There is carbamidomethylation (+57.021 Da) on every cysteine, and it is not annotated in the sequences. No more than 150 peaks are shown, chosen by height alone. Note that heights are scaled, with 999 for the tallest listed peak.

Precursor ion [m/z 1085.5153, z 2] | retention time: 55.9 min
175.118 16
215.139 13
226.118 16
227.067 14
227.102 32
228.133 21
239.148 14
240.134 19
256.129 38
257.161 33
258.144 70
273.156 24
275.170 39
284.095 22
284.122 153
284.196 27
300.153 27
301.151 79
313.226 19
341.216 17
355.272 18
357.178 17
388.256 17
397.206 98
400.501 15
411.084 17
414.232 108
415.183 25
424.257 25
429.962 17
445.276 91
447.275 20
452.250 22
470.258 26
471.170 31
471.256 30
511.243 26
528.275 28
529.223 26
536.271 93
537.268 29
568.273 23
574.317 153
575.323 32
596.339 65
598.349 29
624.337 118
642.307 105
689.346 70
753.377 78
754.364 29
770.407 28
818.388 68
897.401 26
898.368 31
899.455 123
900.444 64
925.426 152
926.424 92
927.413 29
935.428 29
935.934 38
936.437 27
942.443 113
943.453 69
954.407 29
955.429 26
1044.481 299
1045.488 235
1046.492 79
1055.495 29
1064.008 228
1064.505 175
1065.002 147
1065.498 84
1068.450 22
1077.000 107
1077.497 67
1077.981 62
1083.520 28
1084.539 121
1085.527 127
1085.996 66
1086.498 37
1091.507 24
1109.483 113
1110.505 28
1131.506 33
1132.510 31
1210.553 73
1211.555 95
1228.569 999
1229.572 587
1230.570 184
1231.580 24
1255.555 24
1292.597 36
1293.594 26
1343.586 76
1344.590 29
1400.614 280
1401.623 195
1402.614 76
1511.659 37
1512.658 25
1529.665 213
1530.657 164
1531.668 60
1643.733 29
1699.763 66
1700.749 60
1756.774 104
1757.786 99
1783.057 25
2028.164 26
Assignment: [Carbamyl]-KELGGLEGDPSPEEDEGIQK (prob. 0.99)
Modified residues: carbamylation on the N-terminus
Error: +4.0 ppm
Explained intensity: 70%
Bonds covered: 16 of 19
Precursor neutral mass: 2169.016 Da
Residues the ladder does not order: K1-E2, P12-E13, Q19-K20
Interpreted peaks: internal PE (227.102), internal LGG (228.133), y2-H2O (257.161), y2-NH3 (258.144), a2 (273.156), y2 (275.170), b2-NH3 (284.122), internal ELG (300.153), b2 (301.151), internal LGGL (341.216), internal ELGG (357.178), y3 (388.256), b3-NH3 (397.206), b3 (414.232), internal LEGD (415.183), y4 (445.276), internal PEED (471.170), b4 (471.256), b5-NH3 (511.243), b5 (528.275), y5 (574.317), y5 isotope (575.323), b6-NH3 (624.337), y6 (689.346), b7-NH3 (753.377), b7 (770.407), y7 (818.388), b9-NH3 (925.426), b9-NH3 isotope (926.424), y18²⁺ (935.428), y18²⁺ isotope (935.934), y18²⁺ 2nd isotope (936.437), b9 (942.443), b9 isotope (943.453), y9 (1044.481), y9 isotope (1045.488), y9 2nd isotope (1046.492), precursor-NH3²⁺ (1077.000), precursor-NH3²⁺ isotope (1077.497), y10 (1131.506), y10 isotope (1132.510), y11-H2O (1210.553), y11-NH3 (1211.555), y11 (1228.569), y11 isotope (1229.572), y11 2nd isotope (1230.570), y11 3rd isotope (1231.580), y12 (1343.586), y12 isotope (1344.590), y13 (1400.614), y13 isotope (1401.623), y14-H2O (1511.659), y14-H2O isotope (1512.658), y14 (1529.665), y14 isotope (1530.657), y14 2nd isotope (1531.668), y16 (1699.763), y17 (1756.774), y17 isotope (1757.786)

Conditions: Organism: Homo sapiens. The sample: strain: LoVo. The peptides come from proteins digested with trypsin. Method used for fragmentation: HCD.